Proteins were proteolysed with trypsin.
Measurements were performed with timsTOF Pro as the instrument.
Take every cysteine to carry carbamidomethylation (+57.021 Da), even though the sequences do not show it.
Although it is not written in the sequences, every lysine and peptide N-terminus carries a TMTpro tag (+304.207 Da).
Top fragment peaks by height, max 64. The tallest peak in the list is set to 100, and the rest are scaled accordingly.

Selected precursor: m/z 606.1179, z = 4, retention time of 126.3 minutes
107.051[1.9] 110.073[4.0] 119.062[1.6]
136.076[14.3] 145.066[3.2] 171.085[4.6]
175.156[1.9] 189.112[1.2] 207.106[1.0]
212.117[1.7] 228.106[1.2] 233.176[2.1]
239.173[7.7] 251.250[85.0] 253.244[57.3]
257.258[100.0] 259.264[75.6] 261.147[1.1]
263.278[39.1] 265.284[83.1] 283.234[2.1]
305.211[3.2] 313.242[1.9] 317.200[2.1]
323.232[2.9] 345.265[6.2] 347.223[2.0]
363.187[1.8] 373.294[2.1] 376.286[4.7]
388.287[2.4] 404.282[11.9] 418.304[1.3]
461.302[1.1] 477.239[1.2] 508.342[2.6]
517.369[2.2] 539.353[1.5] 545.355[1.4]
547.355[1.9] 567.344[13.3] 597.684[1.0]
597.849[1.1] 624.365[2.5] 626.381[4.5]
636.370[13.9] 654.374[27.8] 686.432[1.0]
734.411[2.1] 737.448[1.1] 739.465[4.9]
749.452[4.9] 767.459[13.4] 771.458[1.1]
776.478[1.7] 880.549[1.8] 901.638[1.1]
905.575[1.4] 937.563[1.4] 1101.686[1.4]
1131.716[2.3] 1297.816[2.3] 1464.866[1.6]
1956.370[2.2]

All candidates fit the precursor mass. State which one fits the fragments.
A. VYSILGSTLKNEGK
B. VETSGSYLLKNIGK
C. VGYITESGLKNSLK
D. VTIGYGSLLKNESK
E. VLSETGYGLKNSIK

Answer: A
Matches among the b and y ions: 8 for A, 2 for B, 4 for C, 1 for D and 2 for E.

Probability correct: 0.99
Fragment annotation: 136.076 immonium Y, 305.211 intact tag, 376.286 a1+, 404.282 b1+, 508.342 y2+, 539.353 a2+, 567.344 b2+, 626.381 a3+, 636.370 b3-H2O+, 654.374 b3+, 739.465 a4+, 749.452 b4-H2O+, 767.459 b4+, 771.458 y9++, 880.549 b5+, 937.563 b6+